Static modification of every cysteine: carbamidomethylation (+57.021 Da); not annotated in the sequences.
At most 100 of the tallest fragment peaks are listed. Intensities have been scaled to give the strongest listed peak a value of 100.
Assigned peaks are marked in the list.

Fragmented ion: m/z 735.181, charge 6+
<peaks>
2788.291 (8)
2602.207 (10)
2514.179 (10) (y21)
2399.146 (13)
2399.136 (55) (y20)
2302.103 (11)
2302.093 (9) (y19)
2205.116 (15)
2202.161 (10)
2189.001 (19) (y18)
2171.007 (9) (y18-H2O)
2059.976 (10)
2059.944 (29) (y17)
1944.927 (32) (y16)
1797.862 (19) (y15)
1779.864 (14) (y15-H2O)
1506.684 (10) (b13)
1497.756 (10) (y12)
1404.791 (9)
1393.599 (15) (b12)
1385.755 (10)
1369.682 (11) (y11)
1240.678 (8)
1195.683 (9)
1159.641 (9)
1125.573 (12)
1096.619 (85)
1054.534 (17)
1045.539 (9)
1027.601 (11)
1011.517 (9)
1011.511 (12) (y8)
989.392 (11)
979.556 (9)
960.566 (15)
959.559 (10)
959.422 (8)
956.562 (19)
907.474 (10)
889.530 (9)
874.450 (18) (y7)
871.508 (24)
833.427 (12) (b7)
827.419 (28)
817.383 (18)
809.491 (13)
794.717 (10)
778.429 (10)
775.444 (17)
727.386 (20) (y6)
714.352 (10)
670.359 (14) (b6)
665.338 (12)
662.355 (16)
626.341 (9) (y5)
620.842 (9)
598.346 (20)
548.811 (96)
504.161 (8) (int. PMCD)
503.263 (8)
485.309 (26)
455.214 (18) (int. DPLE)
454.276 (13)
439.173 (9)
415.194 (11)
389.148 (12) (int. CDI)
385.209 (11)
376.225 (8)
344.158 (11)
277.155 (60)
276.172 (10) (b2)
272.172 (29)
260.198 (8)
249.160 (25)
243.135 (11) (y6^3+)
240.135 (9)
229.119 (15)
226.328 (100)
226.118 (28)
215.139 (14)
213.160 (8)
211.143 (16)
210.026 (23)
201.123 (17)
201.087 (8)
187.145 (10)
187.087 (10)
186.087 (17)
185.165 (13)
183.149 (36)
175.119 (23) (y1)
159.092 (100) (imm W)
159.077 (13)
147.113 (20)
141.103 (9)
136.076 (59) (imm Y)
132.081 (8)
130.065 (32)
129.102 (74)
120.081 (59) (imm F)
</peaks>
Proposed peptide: FKEPPAYGPMCDILWSDPLEDFGNEKTQEHFTHNTVR
Posterior probability: 0.90
Modifications: only the fixed ones; Elemental formula: C197H285N51O61S2; Theoretical neutral mass: 4405.0208 Da; Cleavages seen: 19 of 36; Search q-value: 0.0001; Stretches of unproven order: F1-K2, E3-A6, G8-D12, L14-S16, G23-E25, T27-E29, H33-V36
Probable second peptide in the scan: GQEKGPGYPQAEALLAEAMLK [z=3] - 147.113 is y1 | 186.087 is b2 | 260.198 is y2 | 662.355 is y6 | 775.444 is y7 | 817.383 is b8 | 959.559 is y9 | 1159.641 is y11

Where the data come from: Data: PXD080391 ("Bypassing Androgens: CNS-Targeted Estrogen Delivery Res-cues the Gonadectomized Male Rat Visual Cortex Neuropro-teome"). Derived from Rattus norvegicus. The study asks how androgen deprivation by orchiectomy changes the visual cortex proteome of male Brown Norway rats. It also tests whether brain-targeted estradiol delivery from DHED prodrug eye drops reverses these changes. The discovery comparison is intact (naive) versus orchiectomized rats, n=5 each; a second set compares orchiectomized rats given DHED or vehicle eye drops for 21 days. Sample conditions: strain: Brown Norway; material: visual cortex. The sample was digested using trypsin. Analysis was carried out on Orbitrap Exploris 480.